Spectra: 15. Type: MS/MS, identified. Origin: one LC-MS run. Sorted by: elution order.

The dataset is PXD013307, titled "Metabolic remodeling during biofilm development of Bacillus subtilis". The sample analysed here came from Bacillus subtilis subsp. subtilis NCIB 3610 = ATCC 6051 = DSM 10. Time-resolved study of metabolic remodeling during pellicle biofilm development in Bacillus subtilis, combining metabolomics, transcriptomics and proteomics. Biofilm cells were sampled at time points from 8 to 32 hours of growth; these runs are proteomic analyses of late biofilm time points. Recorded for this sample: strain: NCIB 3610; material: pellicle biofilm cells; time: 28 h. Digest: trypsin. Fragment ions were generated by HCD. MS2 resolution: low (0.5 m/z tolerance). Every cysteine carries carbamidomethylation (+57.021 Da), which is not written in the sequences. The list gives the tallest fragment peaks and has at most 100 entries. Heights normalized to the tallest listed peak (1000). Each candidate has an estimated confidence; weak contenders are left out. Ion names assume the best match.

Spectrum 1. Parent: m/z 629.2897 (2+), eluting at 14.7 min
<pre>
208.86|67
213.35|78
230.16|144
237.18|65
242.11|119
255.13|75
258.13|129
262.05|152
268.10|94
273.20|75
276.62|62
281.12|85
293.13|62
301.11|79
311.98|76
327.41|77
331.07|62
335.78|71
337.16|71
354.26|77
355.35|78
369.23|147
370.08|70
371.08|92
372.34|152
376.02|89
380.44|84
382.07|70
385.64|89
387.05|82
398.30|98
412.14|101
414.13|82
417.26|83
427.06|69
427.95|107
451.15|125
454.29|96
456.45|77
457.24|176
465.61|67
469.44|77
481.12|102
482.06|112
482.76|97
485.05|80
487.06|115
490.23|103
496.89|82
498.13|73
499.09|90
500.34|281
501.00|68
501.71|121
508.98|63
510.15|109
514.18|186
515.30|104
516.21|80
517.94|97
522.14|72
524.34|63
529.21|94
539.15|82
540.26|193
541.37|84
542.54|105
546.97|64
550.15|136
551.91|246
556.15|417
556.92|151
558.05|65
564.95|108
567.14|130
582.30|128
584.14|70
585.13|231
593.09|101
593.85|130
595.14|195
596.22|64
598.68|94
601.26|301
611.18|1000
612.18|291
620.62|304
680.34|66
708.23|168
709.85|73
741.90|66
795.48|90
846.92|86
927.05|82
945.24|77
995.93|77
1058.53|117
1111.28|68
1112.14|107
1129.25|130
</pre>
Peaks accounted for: 262.05 -> y2 | 301.11 -> y3-H2O | 376.02 -> y4 | 414.13 -> a4 | 550.15 -> y6 | 556.15 -> b11 2+ or y11-H2O 2+ | 620.62 -> p-H2O 2+ | 680.34 -> a6 | 708.23 -> b6 | 795.48 -> b7 | 945.24 -> y9 | 1058.53 -> y10 | 1129.25 -> y11
Peptide call: KALEEHSSGGDQ
Conf.: 99%
Alternatives: none

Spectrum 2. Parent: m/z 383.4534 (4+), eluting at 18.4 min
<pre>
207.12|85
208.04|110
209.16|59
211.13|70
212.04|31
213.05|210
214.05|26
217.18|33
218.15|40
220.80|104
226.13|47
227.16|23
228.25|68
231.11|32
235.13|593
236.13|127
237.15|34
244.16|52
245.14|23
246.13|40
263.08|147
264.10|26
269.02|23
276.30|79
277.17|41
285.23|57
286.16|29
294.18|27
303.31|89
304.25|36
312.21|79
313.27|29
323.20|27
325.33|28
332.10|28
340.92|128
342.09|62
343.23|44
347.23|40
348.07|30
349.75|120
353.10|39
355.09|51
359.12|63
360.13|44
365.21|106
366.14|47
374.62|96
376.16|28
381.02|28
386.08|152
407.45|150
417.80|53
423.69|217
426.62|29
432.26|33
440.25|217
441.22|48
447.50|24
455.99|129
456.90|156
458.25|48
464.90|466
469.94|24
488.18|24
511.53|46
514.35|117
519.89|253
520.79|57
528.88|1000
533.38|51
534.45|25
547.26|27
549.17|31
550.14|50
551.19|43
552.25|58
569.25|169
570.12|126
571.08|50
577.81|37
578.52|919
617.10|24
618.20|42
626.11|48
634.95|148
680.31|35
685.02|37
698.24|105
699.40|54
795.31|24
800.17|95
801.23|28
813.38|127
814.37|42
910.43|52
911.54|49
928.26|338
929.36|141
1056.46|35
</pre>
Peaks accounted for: 220.80 -> y3 2+ | 235.13 -> a2 | 263.08 -> b2 | 303.31 -> y2 | 349.75 -> y5 2+ | 376.16 -> b3 | 386.08 -> y9 3+ | 407.45 -> y6 2+ | 423.69 -> y10 3+ | 440.25 -> y3 | 441.22 -> y3 isotope | 464.90 -> y7 2+ | 519.89 -> y8-H2O 2+ | 528.88 -> y8 2+ | 552.25 -> y4-NH3 | 569.25 -> y4 | 578.52 -> y9 2+ | 634.95 -> y10 2+ | 680.31 -> y5-H2O | 698.24 -> y5 | 699.40 -> y5 isotope | 813.38 -> y6 | 814.37 -> y6 isotope | 928.26 -> y7 | 929.36 -> y7 isotope | 1056.46 -> y8
Peptide call: YVIVKDDEEHRK
Conf.: 99%
Alternatives: none

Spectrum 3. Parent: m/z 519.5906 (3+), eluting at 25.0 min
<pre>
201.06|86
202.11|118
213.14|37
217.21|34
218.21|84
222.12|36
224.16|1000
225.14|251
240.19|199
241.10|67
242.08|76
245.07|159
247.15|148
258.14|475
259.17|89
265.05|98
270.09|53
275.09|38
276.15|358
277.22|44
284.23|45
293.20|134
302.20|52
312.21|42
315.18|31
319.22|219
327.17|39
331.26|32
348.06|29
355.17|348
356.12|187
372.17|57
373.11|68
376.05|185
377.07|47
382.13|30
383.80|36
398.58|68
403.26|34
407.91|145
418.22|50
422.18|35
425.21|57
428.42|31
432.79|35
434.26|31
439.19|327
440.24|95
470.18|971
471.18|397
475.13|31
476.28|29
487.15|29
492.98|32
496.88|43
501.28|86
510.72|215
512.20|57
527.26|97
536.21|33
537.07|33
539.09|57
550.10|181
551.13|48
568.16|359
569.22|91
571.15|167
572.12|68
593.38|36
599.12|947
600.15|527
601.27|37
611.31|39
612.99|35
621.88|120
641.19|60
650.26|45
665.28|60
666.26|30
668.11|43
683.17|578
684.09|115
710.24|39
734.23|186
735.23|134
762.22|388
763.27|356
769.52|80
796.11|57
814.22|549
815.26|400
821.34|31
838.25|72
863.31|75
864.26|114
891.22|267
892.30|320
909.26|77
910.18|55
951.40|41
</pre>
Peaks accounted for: 202.11 -> b2 | 312.21 -> y2 | 315.18 -> b3 | 355.17 -> b4-NH3 | 372.17 -> b4 | 536.21 -> y4 | 550.10 -> y9 2+ | 621.88 -> y11 2+ | 650.26 -> y5 | 864.26 -> y7 | 951.40 -> y8
Peptide call: SNIGSFSTLNSHHR
Conf.: 90%
Alternatives: none

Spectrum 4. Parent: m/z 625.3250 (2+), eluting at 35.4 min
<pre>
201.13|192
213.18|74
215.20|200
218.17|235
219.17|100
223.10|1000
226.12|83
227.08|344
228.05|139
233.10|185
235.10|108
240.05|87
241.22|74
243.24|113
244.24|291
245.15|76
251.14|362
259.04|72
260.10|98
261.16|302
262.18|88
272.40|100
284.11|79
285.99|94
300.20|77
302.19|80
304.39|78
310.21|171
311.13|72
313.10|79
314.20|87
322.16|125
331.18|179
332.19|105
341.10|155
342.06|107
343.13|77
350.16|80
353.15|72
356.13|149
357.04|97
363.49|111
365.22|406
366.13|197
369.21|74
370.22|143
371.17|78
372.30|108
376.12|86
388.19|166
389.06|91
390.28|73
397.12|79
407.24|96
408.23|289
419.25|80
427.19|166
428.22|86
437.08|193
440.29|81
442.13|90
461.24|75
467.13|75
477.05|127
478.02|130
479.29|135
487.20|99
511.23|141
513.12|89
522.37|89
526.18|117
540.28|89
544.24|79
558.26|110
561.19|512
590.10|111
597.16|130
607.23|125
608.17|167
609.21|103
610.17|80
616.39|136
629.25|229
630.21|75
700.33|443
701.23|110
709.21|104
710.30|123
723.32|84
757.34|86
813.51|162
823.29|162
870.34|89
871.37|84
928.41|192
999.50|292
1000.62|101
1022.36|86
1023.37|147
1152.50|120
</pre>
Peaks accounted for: 223.10 -> a2 | 226.12 -> y2-H2O | 227.08 -> y2-NH3 | 233.10 -> b2-H2O | 244.24 -> y2 | 251.14 -> b2 | 313.10 -> y3-H2O | 322.16 -> b3 | 331.18 -> y3 | 370.22 -> y4-H2O | 388.19 -> y4 | 407.24 -> y9 2+ | 419.25 -> b4-H2O | 437.08 -> b4 | 487.20 -> y5 | 558.26 -> y6 | 616.39 -> p-H2O 2+ | 629.25 -> y7 | 630.21 -> y7 isotope | 700.33 -> y8 | 701.23 -> y8 isotope | 813.51 -> y9 | 928.41 -> y10 | 999.50 -> y11 | 1000.62 -> y11 isotope
Peptide call: SYADIAAAVGSPK
Conf.: 99%
Alternatives: none

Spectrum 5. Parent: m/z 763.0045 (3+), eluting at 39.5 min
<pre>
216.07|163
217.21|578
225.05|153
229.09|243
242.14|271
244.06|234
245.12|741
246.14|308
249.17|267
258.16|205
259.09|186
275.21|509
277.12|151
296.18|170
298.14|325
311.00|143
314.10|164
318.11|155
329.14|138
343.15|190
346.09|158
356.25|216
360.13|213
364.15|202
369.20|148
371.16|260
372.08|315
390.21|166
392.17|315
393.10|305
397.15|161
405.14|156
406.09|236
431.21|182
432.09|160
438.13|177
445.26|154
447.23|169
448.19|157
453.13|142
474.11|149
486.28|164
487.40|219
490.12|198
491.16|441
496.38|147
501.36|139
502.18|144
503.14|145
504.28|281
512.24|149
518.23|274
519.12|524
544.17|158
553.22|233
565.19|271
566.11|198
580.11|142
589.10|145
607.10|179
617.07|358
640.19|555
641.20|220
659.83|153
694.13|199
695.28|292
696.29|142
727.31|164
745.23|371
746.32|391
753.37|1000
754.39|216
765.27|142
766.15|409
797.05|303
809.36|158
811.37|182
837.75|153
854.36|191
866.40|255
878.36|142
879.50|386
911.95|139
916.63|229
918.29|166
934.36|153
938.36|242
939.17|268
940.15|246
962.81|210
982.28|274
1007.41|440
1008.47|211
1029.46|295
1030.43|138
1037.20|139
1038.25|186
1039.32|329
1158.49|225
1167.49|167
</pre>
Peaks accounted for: 217.21 -> b2 | 275.21 -> y2 | 346.09 -> b3-H2O | 364.15 -> b3 | 390.21 -> y3 | 553.22 -> y4 | 565.19 -> b10 2+ | 580.11 -> b5 or y9 2+ | 640.19 -> y5 | 641.20 -> y5 isotope | 695.28 -> b6 | 696.29 -> b6 isotope | 753.37 -> y6 | 754.39 -> y6 isotope | 797.05 -> y13 2+ | 854.36 -> y14 2+ | 866.40 -> y7 | 879.50 -> b8 | 911.95 -> y15 2+ | 1029.46 -> y8 | 1030.43 -> y8 isotope | 1158.49 -> y9
Peptide call: SEM(ox)TDDSPSYEYLLSYDKK
Conf.: 99%
Alternatives: none

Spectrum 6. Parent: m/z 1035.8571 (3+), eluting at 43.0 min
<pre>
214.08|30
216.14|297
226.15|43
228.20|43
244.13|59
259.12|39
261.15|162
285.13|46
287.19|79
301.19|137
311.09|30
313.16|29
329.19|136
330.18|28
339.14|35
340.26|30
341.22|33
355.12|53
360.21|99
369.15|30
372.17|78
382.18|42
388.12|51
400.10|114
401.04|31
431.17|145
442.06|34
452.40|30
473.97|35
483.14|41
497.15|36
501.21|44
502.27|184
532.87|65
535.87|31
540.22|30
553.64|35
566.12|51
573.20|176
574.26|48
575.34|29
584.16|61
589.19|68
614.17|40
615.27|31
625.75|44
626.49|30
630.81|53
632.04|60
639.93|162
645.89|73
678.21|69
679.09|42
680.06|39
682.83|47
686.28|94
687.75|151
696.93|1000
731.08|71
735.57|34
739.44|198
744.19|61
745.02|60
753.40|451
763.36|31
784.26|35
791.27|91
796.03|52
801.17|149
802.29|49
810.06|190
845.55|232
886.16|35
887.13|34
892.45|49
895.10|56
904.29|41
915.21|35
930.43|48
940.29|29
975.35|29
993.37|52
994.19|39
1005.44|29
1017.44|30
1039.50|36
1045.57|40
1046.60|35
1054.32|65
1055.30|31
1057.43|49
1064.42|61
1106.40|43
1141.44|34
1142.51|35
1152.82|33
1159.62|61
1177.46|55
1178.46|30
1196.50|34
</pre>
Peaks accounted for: 216.14 -> b3 | 261.15 -> y2 | 301.19 -> a4 | 329.19 -> b4 | 360.21 -> y3 | 400.10 -> b5 | 401.04 -> b5 isotope | 431.17 -> y4 | 501.21 -> b6 | 502.27 -> y5 | 573.20 -> y6 | 574.26 -> y6 isotope | 639.93 -> b13 2+ | 686.28 -> y7 | 687.75 -> b21 3+ or b14-H2O 2+ | 696.93 -> b14 2+ | 753.40 -> b15 2+ | 810.06 -> b16 2+ | 845.55 -> b17 2+ | 930.43 -> y9 | 1045.57 -> y10 | 1159.62 -> y11
Peptide call: SGAIATTISHDSHNIIAVGTNDEDIAAAVNK
Conf.: 99%
Alternatives: none

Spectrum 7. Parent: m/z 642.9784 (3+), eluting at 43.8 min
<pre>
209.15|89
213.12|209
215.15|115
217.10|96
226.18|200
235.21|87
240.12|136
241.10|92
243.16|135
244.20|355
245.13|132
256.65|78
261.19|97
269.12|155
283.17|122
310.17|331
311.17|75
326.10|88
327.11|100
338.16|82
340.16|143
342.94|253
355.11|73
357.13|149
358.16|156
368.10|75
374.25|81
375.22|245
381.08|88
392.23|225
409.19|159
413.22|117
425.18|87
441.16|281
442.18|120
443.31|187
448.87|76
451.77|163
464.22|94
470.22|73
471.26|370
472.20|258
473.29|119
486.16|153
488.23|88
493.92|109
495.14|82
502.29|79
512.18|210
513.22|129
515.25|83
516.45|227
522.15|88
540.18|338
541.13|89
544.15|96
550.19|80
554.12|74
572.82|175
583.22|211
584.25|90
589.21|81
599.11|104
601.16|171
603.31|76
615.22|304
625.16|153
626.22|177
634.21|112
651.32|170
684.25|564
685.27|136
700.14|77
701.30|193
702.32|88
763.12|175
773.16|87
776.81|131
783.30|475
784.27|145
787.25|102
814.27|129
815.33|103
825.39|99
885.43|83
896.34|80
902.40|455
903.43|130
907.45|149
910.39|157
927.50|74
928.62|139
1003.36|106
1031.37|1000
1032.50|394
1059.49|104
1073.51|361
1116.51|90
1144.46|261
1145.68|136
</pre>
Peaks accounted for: 244.20 -> y2 | 256.65 -> y4 2+ | 326.10 -> b2-NH3 | 357.13 -> y3-H2O | 375.22 -> y3 | 392.23 -> y7 2+ | 448.87 -> y8 2+ | 451.77 -> b6 2+ | 512.18 -> y4 | 516.45 -> b7 2+ | 572.82 -> b8 2+ | 583.22 -> y5 | 584.25 -> y5 isotope | 601.16 -> b4 | 684.25 -> y6 | 685.27 -> y6 isotope | 776.81 -> b12 2+ | 783.30 -> y7 | 784.27 -> y7 isotope | 787.25 -> b5 | 896.34 -> y8 | 902.40 -> b6 | 903.43 -> b6 isotope | 1031.37 -> b7 | 1032.50 -> b7 isotope | 1144.46 -> b8
Peptide call: WREEWDEIVTAHMPK
Conf.: 99%
Alternatives: none

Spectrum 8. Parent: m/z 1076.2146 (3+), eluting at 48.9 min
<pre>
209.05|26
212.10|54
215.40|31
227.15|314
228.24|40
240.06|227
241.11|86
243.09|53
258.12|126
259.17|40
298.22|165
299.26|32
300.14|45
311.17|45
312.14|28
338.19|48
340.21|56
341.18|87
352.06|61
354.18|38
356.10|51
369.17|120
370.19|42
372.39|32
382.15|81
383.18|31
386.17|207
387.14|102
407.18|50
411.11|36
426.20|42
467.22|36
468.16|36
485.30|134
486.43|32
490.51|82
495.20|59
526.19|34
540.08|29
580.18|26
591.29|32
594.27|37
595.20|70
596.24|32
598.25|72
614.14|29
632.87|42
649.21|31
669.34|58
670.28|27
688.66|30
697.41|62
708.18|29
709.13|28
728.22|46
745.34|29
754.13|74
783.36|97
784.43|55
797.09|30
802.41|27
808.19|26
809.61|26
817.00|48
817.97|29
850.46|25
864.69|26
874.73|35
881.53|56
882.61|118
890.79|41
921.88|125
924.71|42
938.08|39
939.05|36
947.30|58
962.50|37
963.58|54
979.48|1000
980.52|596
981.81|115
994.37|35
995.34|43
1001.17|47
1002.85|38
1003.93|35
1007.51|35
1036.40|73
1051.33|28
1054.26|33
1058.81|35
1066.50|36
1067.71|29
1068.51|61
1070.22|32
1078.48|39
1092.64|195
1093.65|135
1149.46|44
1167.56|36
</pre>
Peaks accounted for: 240.06 -> b2-H2O | 258.12 -> b2 | 369.17 -> b3-H2O or y3-NH3 | 386.17 -> y3 | 485.30 -> y4 | 486.43 -> y4 isotope | 490.51 -> y9 2+ | 595.20 -> b5-H2O | 598.25 -> y5 | 783.36 -> y7 | 784.43 -> y7 isotope | 882.61 -> y8 | 979.48 -> y9 | 980.52 -> y9 isotope | 1092.64 -> y10 | 1093.65 -> y10 isotope
Peptide call: EQEPEIAEHDTNKEEILEIPVNAIVPNR
Conf.: 99%
Alternatives: none

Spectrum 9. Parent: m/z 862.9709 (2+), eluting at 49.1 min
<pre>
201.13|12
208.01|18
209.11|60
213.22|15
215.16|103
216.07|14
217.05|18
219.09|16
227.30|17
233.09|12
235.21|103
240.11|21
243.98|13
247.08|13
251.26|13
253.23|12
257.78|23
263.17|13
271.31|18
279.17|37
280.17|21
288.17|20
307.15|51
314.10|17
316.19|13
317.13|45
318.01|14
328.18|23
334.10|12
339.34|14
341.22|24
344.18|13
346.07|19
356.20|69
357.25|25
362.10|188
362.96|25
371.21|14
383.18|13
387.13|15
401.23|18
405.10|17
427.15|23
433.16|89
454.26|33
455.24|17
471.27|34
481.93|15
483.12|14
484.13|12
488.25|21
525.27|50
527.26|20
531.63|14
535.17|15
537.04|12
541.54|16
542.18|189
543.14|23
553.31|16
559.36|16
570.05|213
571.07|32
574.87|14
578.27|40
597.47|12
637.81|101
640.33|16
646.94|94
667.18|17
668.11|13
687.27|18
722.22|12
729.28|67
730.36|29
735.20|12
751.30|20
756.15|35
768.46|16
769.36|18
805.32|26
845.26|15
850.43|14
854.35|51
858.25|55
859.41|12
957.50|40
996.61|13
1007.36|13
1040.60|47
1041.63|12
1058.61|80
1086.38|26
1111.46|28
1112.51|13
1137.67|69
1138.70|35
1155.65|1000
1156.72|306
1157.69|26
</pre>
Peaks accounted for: 215.16 -> b2 | 362.10 -> b3 | 362.96 -> b3 isotope | 433.16 -> b4 | 471.27 -> y4-NH3 | 488.25 -> y4 | 542.18 -> a5 or y5-NH3 | 570.05 -> b5 | 571.07 -> b5 isotope | 578.27 -> y11 2+ | 637.81 -> y12-H2O 2+ | 646.94 -> y12 2+ | 729.28 -> y7 | 730.36 -> y7 isotope | 957.50 -> y9 | 1040.60 -> y10-H2O | 1041.63 -> y10-H2O isotope | 1058.61 -> y10 | 1137.67 -> y11-H2O | 1155.65 -> y11 | 1156.72 -> y11 isotope
Peptide call: DVFAHPTVEGLATVIR
Conf.: 99%
Alternatives: none

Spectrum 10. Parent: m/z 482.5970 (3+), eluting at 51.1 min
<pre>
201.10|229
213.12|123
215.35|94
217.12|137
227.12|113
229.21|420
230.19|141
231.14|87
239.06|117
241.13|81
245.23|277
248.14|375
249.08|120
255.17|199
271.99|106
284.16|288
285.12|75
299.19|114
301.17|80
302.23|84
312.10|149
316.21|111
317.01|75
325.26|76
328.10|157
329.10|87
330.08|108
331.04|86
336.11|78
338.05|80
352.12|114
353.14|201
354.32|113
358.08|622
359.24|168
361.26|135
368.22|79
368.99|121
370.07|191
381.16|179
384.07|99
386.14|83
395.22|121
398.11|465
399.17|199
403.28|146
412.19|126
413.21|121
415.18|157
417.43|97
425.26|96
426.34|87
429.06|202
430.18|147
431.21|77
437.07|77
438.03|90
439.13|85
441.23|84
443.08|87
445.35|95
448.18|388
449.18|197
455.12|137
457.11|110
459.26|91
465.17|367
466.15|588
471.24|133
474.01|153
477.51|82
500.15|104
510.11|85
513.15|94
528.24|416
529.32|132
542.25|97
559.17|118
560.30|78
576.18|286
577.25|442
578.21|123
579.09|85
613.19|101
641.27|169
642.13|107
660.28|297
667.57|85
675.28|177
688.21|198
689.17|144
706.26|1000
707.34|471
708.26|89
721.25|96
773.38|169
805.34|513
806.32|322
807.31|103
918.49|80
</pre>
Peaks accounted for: 248.14 -> y2 | 284.16 -> b3 | 361.26 -> y3 | 381.16 -> b4-H2O | 403.28 -> y7 2+ | 448.18 -> y4 | 528.24 -> b5 | 529.32 -> b5 isotope | 577.25 -> y5 | 578.21 -> y5 isotope | 641.27 -> b6 | 706.26 -> y6 | 707.34 -> y6 isotope | 805.34 -> y7 | 806.32 -> y7 isotope | 918.49 -> y8
Peptide call: AVLDEIVEESLTK
Conf.: 99%
Alternatives: none

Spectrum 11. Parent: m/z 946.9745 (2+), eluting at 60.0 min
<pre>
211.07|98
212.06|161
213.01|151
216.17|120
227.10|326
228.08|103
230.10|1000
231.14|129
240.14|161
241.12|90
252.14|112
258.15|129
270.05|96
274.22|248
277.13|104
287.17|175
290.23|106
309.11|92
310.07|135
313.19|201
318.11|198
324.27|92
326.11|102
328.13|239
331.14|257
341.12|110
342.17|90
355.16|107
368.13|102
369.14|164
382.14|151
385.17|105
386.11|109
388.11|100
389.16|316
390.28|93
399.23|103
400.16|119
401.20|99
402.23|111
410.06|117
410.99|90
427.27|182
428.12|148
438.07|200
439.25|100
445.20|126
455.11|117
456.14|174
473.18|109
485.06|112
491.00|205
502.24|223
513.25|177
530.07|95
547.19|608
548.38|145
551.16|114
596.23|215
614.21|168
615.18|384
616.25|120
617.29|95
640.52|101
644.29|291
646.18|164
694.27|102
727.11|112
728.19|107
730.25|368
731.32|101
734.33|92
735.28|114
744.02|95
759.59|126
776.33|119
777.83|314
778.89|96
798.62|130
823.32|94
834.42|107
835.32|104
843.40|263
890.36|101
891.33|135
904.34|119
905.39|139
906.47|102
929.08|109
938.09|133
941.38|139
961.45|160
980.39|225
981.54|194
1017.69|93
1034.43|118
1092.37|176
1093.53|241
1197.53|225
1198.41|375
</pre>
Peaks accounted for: 230.10 -> a2 | 240.14 -> b2-H2O | 258.15 -> b2 | 368.13 -> b3-H2O | 369.14 -> b3-NH3 | 386.11 -> b3 | 445.20 -> a4 | 455.11 -> b4-H2O | 456.14 -> b4-NH3 | 473.18 -> b4 | 547.19 -> y5 | 548.38 -> y5 isotope | 646.18 -> y6 | 730.25 -> b7 | 731.32 -> b7 isotope | 759.59 -> y7 | 890.36 -> y8 | 938.09 -> p-H2O 2+ | 961.45 -> y9 | 1092.37 -> y10
Peptide call: QEQSLSGAMAMLVPFGAR
Conf.: 99%
Alternatives: none

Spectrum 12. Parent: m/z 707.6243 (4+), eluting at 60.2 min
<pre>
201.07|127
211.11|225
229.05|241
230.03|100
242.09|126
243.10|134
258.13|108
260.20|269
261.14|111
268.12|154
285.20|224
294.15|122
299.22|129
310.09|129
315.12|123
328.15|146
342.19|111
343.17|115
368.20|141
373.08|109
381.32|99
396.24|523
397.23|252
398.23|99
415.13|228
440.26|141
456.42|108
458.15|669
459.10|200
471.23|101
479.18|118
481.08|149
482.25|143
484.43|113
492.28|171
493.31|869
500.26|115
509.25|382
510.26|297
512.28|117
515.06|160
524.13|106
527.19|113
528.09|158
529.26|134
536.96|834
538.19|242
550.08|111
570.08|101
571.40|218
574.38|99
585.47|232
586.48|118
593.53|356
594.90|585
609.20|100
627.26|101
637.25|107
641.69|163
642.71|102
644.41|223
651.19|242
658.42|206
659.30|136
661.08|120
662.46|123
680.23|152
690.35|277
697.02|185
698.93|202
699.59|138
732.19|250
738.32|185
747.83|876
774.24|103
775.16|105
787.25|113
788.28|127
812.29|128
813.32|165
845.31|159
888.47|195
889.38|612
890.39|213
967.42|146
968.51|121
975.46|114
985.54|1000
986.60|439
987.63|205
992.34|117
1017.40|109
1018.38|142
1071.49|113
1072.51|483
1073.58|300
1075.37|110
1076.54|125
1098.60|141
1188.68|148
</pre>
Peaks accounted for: 260.20 -> y2 | 458.15 -> y4 | 459.10 -> y4 isotope | 493.31 -> y9 2+ | 571.40 -> y5 | 658.42 -> y6 | 698.93 -> y13 2+ | 747.83 -> y14 2+ | 774.24 -> b7 | 787.25 -> y7 | 888.47 -> y8 | 889.38 -> b8 | 890.39 -> b8 isotope | 985.54 -> y9 | 986.60 -> y9 isotope | 1098.60 -> y10
Peptide call: KFQAGELDWAGMPLGQLPTESLPTLK
Conf.: 99%
Alternatives: none

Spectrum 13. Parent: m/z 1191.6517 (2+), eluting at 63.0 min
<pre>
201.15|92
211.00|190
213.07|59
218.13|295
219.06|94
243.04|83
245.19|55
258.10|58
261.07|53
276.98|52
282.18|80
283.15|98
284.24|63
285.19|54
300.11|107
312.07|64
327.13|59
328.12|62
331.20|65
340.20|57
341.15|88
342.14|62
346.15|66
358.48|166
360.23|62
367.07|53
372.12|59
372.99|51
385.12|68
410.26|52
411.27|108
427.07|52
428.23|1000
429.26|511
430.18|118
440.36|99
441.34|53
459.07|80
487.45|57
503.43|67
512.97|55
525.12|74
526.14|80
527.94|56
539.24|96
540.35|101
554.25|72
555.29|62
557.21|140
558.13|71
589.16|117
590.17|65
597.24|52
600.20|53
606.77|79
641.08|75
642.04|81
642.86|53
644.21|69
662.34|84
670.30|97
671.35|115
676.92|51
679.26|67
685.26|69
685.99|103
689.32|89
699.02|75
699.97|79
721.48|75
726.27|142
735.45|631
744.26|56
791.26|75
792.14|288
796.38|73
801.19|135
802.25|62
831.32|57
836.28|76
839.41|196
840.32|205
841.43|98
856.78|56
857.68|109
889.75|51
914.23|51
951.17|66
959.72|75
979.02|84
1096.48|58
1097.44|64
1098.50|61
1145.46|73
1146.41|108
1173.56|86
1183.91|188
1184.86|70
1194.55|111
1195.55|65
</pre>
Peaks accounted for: 201.15 -> y2-NH3 | 218.13 -> y2 | 327.13 -> b3 | 331.20 -> y3 | 410.26 -> y4-H2O | 411.27 -> y4-NH3 | 428.23 -> y4 | 440.36 -> b4 | 539.24 -> y5-H2O | 557.21 -> y5 | 670.30 -> y6 | 801.19 -> y7 | 802.25 -> y7 isotope | 839.41 -> b9 | 1096.48 -> b12 | 1194.55 -> b13-NH3 | 1195.55 -> b13-NH3 isotope
Peptide call: RVAILGGGDSAVDWALMLEPIAK
Conf.: 99%
Alternatives: none

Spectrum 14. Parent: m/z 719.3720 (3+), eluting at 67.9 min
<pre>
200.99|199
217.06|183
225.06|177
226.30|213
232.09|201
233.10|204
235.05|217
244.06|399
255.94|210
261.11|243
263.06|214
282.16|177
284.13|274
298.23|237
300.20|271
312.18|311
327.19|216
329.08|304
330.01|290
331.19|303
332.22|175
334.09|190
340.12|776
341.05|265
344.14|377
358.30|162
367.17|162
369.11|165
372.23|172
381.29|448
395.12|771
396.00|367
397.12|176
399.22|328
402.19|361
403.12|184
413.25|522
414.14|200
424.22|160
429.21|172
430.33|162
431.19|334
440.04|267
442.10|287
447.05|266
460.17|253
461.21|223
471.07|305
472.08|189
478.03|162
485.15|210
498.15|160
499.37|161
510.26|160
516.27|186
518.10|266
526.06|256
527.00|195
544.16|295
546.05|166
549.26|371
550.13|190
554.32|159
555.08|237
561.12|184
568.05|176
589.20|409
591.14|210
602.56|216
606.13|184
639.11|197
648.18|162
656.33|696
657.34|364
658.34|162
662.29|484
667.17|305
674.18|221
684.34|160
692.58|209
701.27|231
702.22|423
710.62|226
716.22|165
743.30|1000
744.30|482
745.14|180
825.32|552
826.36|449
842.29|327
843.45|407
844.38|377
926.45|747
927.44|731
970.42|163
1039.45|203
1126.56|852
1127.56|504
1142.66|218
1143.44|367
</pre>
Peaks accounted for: 225.06 -> b2 | 312.18 -> a3 | 331.19 -> y3 | 340.12 -> b3 | 460.17 -> y4 | 471.07 -> b4 | 568.05 -> b5 | 656.33 -> y6 | 657.34 -> y6 isotope | 667.17 -> b6 | 743.30 -> y7 | 744.30 -> y7 isotope | 842.29 -> y8 | 843.45 -> y16 2+ | 970.42 -> y9 | 1142.66 -> y11
Peptide call: (pyro)-QLDMPVFSLGDQVSPVEIAK
Conf.: 99%
Alternatives: none

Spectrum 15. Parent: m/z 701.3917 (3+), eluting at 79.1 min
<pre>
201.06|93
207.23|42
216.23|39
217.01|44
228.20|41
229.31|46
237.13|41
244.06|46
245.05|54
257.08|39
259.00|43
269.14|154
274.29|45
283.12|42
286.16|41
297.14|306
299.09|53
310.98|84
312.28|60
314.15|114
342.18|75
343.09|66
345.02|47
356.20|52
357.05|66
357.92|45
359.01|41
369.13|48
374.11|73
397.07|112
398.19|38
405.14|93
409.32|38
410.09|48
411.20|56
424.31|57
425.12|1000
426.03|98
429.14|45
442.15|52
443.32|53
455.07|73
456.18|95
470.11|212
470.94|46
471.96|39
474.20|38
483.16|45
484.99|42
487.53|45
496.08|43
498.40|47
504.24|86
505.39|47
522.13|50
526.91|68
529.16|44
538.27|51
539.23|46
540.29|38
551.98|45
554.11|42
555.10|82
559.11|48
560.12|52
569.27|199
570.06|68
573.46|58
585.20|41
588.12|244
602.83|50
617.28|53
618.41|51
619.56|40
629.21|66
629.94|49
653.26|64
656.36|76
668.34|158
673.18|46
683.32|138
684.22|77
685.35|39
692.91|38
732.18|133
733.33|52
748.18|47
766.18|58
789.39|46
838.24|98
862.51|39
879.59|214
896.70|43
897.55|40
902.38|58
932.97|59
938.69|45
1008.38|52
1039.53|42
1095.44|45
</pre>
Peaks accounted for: 405.14 -> y3 | 425.12 -> b4 | 426.03 -> b4 isotope | 504.24 -> y4 | 538.27 -> b5 | 617.28 -> y5 | 653.26 -> b6 | 732.18 -> y6 | 733.33 -> y6 isotope | 879.59 -> b8 or y7 | 1008.38 -> y8 | 1095.44 -> y9
Peptide call: LPLTLDLLGASEFDLVMVR
Conf.: 99%
Alternatives: none